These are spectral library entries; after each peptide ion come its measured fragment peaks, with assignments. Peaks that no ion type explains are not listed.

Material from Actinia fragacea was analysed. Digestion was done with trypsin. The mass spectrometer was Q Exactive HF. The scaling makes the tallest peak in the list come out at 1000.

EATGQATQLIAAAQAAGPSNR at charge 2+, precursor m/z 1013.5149
[101.07,83] <Imm-Q>
[155.08,78] <int GP>
[173.09,86] <a2>
[175.12,130] <y1>
[257.12,95] <int GQA>
[284.12,214] <b3-H2O>
[287.13,143] <int TGQ>
[341.14,106] <b4-H2O>
[358.17,183] <int ATGQ>
[469.20,158] <b5-H2O>
[473.24,251] <y4>
[487.21,72] <b5>
[530.27,805] <y5>
[540.24,295] <b6-H2O>
[558.25,141] <b6>
[584.27,110] <y6-NH3>
[601.30,282] <y6>
[641.28,221] <b7-H2O>
[672.34,345] <y7>
[769.34,132] <b8-H2O>
[787.35,108] <b8>
[800.39,252] <y8>
[871.43,802] <y9>
[882.42,316] <b9-H2O>
[900.43,170] <b9>
[942.47,755] <y10>
[995.50,130] <b10-H2O>
[996.49,196] <b10-NH3>
[1126.59,1000] <y12>
[1239.67,540] <y13>
[1350.71,97] <y14-NH3>
[1367.73,490] <y14>
[1468.78,526] <y15>
[1539.82,361] <y16>
Chance of being right: 99%

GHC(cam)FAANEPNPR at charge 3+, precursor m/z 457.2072
[102.06,223] <Imm-E>
[110.07,74] <Imm-H>
[120.08,96] <Imm-F>
[167.09,36] <a2>
[175.12,137] <y1>
[186.09,52] <int AN>
[195.09,143] <b2>
[212.10,71] <int PN>
[216.10,32] <int NE-CO>
[226.08,55] <int NE-H2O>
[242.14,144] <y4++>
[244.09,53] <int NE>
[255.14,133] <y2-NH3>
[272.17,265] <y2>
[355.12,133] <b3>
[369.19,40] <y3-NH3>
[379.14,54] <int C(cam)FA>
[386.21,135] <y3>
[466.24,37] <y4-NH3>
[474.19,29] <a4>
[483.27,1000] <y4>
[502.19,112] <b4>
[545.23,63] <a5>
[573.22,205] <b5>
[594.30,61] <y5-H2O>
[612.31,96] <y5>
[616.26,34] <a6>
[644.26,164] <b6>
[709.33,40] <y6-NH3>
[726.35,75] <y6>
[758.30,89] <b7>
Chance of being right: 99%

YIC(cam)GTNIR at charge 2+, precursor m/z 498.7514
[112.09,19] <Imm-R-NH3>
[133.04,94] <Imm-C(cam)>
[136.08,764] <Imm-Y>
[158.09,20] <y1-NH3>
[175.12,149] <y1>
[249.16,642] <a2>
[277.15,74] <b2>
[351.67,20] <y6-H2O++>
[360.68,38] <y6++>
[402.25,20] <y3>
[433.15,23] <int C(cam)GTN>
[503.29,37] <y4>
[560.31,257] <y5>
[702.33,30] <y6-H2O>
[703.31,48] <y6-NH3>
[720.34,1000] <y6>
[833.43,88] <y7>
Chance of being right: 99%

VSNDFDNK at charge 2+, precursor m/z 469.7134
[120.08,402] <Imm-F>
[129.10,1000] <y1-H2O>
[130.09,205] <y1-NH3>
[147.11,315] <y1>
[159.11,321] <a2>
[187.11,167] <b2>
[244.13,88] <y2-NH3>
[261.16,320] <y2>
[273.16,79] <a3>
[317.11,86] <int SND>
[359.15,91] <y3-NH3>
[376.18,135] <y3>
[523.25,109] <y4>
[638.27,114] <y5>
[735.29,84] <y6-NH3>
[752.31,228] <y6>
[839.35,429] <y7>
Chance of being right: 99%

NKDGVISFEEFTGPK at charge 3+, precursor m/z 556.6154
[102.06,191] <Imm-E>
[120.08,1000] <Imm-F>
[129.10,232] <y1-H2O>
[173.13,150] <int IS-CO>
[201.12,120] <int IS>
[207.11,257] <int SF-CO>
[235.11,186] <int SF>
[243.14,115] <b2>
[244.17,191] <y2>
[301.19,340] <y3>
[402.23,205] <y4>
[514.26,357] <b5>
[549.30,262] <y5>
[627.34,126] <b6>
[678.34,302] <y6>
[789.37,186] <y7-H2O>
[807.39,542] <y7>
[954.45,174] <y8>
[1041.48,282] <y9>
Chance of being right: 99%